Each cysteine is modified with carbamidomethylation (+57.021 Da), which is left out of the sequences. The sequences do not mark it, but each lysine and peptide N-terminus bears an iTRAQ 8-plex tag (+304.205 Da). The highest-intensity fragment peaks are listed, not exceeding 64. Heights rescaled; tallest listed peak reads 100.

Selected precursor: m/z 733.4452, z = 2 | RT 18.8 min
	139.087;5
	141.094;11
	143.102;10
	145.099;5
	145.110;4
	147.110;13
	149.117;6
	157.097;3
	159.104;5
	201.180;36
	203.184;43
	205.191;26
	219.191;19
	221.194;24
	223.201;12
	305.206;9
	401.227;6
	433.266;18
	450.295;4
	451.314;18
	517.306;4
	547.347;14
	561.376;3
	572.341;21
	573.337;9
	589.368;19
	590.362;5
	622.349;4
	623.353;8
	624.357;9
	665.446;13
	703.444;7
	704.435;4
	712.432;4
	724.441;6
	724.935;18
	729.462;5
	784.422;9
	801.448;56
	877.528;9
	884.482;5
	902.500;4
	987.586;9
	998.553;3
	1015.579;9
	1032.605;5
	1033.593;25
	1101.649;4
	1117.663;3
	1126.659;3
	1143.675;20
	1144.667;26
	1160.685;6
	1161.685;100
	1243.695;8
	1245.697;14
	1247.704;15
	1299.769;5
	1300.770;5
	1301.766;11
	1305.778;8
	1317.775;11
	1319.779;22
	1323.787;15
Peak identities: 401.23 = b4^2, 433.27 = b1, 451.31 = y1, 561.38 = a2, 572.34 = b2-NH3, 589.37 = b2, 665.45 = y3, 724.44 = p-H2O^2, 724.94 = p-NH3^2, 784.42 = b4-NH3, 801.45 = b4, 877.53 = y5, 884.48 = b5-H2O, 902.50 = b5, 987.59 = a6, 998.55 = b6-NH3, 1015.58 = b6
Candidates: {"QRPDTLK": "90%"}
Modifications: only the fixed ones; Chemical formula: C50[13C]14H112N18[15N]2O18; Theoretical neutral mass: 1464.8874 Da; Error: -7.9 ppm; Share of listed intensity explained: 27%; Backbone bonds with an ion: 5 of 6

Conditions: The biological source of the sample is Sus scrofa domesticus. Recorded for this sample: run type: fraction series; strain: Duroc x Landrace x Large White crossbred; material: longissimus dorsi skeletal muscle; multiplexed diets: control (1.31% lysine), lysine deficiency (0.83% lysine), lysine rescue, pooled reference; fraction: 12. Proteolysis: trypsin. Fragmentation by HCD; spectra measured on Orbitrap Fusion.